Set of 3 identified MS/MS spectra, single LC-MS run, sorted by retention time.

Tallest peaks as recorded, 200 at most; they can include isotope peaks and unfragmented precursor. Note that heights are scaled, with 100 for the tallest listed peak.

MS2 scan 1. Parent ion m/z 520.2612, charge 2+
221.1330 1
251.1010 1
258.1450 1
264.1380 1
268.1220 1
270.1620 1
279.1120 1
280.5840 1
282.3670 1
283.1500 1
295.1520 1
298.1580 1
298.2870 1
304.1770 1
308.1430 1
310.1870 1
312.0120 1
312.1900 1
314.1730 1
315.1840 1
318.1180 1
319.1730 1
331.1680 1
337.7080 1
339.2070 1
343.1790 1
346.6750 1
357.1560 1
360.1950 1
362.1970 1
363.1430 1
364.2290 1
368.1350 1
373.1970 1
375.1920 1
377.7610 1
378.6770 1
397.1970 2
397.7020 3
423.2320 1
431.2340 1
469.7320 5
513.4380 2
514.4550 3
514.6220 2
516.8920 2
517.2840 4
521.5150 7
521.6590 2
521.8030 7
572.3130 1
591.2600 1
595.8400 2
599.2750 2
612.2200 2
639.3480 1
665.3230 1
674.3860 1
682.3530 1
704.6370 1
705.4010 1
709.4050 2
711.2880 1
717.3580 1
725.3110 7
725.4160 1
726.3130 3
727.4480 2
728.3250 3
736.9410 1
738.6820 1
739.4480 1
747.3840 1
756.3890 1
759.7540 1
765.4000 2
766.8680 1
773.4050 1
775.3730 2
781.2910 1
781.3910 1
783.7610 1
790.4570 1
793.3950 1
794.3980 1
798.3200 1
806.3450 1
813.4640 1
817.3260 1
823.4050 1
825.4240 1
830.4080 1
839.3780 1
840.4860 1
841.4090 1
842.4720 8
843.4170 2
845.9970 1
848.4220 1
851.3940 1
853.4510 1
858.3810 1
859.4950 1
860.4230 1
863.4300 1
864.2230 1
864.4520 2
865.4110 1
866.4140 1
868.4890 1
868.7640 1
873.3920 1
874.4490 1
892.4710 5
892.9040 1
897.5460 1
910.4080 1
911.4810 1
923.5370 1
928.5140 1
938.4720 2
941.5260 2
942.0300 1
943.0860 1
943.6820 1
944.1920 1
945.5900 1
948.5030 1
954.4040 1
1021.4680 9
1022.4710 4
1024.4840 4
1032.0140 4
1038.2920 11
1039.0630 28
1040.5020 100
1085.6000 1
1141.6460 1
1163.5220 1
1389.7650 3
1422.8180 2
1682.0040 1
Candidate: TPIESHQVE (confidence 0.90)
Modifications: none | Precursor mass error: +9.3 ppm | Explained intensity: 11% | Backbone bonds with an ion: 7 of 8
Identified fragments: 375.1920 y3 +QVE | 599.2750 y5 +SH | 728.3250 y6 +E | 841.4090 y7 +I | 938.4720 y8 +P | 469.7320 y8²⁺ | 312.1900 b3 +TPI | 665.3230 b6 +ESH | 793.3950 b7 +Q | 397.1970 b7²⁺ | 892.4710 b8 +V | 711.2880 y6-NH3 | 823.4050 y7-H2O | 423.2320 b4-H2O | 775.3730 b7-H2O | 874.4490 b8-H2O | 765.4000 a7 | 864.4520 a8 | 794.3980 b7+i

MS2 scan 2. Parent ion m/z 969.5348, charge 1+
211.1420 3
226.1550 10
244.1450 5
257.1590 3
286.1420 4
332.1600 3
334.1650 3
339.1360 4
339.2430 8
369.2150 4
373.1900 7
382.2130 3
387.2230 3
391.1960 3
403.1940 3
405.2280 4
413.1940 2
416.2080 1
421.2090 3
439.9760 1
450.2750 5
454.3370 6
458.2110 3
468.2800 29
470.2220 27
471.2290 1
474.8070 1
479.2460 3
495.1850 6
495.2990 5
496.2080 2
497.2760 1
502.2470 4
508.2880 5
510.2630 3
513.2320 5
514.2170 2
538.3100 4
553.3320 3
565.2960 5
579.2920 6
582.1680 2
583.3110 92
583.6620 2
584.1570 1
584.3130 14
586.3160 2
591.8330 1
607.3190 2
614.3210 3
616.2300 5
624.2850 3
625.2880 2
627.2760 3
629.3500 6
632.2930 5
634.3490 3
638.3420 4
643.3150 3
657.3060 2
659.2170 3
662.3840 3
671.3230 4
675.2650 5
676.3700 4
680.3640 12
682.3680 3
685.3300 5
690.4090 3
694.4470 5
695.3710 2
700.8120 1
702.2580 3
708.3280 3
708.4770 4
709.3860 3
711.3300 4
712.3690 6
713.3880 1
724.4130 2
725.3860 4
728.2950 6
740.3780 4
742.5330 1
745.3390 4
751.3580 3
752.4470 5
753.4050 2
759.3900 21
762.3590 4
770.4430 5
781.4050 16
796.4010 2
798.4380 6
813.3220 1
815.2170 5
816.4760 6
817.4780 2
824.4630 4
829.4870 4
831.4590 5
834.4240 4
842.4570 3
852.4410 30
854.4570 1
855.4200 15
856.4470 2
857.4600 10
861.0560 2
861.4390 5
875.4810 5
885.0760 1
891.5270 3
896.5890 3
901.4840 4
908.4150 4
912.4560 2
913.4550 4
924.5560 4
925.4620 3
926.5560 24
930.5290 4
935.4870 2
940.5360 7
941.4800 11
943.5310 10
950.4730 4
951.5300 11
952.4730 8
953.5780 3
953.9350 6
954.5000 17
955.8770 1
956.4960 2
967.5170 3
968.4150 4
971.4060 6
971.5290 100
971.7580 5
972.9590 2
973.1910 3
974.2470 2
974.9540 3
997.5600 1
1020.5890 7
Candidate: LPKEDPTAV (confidence 0.99)
Modifications: none | Precursor mass error: +10.0 ppm | Explained intensity: 34% | Backbone bonds with an ion: 8 of 8
Identified fragments: 387.2230 y4 | 502.2470 y5 +D | 759.3900 y7 +KE | 856.4470 y8 +P | 211.1420 b2 +LP | 339.2430 b3 +K | 468.2800 b4 +E | 583.3110 b5 +D | 680.3640 b6 +P | 781.4050 b7 +T | 852.4410 b8 +A | 369.2150 y4-H2O | 450.2750 b4-H2O | 565.2960 b5-H2O | 834.4240 b8-H2O | 753.4050 a7 | 951.5300 precursor-H2O | 952.4730 precursor-NH3 | 470.2220 internal-PKED | 471.2290 internal-PKED+i | 584.3130 b5+i

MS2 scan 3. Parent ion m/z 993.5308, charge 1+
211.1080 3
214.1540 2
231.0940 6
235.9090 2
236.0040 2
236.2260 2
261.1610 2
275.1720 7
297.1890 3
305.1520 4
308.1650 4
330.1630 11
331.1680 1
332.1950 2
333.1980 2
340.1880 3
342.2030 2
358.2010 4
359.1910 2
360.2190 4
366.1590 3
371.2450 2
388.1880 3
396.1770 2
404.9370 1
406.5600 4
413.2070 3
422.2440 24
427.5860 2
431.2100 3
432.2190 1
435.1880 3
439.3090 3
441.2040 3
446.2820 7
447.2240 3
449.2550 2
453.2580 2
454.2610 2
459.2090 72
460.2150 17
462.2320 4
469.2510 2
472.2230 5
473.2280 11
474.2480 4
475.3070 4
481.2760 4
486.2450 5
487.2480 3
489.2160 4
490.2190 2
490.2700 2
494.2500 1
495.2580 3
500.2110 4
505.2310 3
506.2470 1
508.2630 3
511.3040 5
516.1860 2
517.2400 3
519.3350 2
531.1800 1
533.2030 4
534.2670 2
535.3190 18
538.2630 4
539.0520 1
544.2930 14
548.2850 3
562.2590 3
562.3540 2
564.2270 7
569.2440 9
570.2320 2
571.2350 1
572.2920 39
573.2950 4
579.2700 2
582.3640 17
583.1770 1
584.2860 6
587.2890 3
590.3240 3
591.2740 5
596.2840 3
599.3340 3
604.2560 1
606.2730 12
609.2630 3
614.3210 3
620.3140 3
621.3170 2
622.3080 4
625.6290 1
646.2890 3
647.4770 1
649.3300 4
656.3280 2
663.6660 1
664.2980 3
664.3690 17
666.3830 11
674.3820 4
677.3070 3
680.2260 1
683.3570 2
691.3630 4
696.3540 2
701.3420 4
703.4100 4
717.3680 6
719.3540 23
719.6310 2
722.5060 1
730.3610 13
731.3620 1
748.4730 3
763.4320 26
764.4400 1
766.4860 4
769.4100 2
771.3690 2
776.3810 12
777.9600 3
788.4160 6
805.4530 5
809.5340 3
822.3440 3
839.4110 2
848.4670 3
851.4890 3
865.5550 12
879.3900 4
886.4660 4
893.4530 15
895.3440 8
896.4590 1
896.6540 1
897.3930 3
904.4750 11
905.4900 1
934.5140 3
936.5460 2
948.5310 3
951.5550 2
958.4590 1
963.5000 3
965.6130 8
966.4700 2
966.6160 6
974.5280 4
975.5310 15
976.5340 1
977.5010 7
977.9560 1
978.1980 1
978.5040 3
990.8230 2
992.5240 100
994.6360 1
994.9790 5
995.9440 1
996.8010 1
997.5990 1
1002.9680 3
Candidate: TEVEIFGKA (confidence 0.99)
Modifications: none | Precursor mass error: +5.7 ppm | Explained intensity: 38% | Backbone bonds with an ion: 7 of 8
Identified fragments: 275.1720 y3 +GKA | 422.2440 y4 +F | 535.3190 y5 +I | 664.3690 y6 +E | 763.4320 y7 +V | 231.0940 b2 +TE | 330.1630 b3 +V | 459.2090 b4 +E | 572.2920 b5 +I | 719.3540 b6 +F | 776.3810 b7 +G | 904.4750 b8 +K | 441.2040 b4-H2O | 701.3420 b6-H2O | 886.4660 b8-H2O | 431.2100 a4 | 544.2930 a5 | 691.3630 a6 | 975.5310 precursor-H2O | 261.1610 internal-IF | 342.2030 internal-VEI | 446.2820 internal-IFGK | 447.2240 internal-EIFG | 331.1680 b3+i | 432.2190 a4+i | 460.2150 b4+i | 573.2950 b5+i | 764.4400 y7+i | 905.4900 b8+i | 976.5340 precursor-H2O+i

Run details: The sample is from Homo sapiens. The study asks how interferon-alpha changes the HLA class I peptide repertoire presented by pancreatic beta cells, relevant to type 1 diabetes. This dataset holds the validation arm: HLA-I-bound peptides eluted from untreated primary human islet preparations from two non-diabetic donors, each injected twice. Experimental condition: material: pancreatic islets; clinical group: non-diabetic donor; treatment: none (untreated); extract: HLA class I-bound peptides (W6/32 immunoprecipitation). No protease step here; the peptides were measured undigested. Data acquired on timsTOF SCP.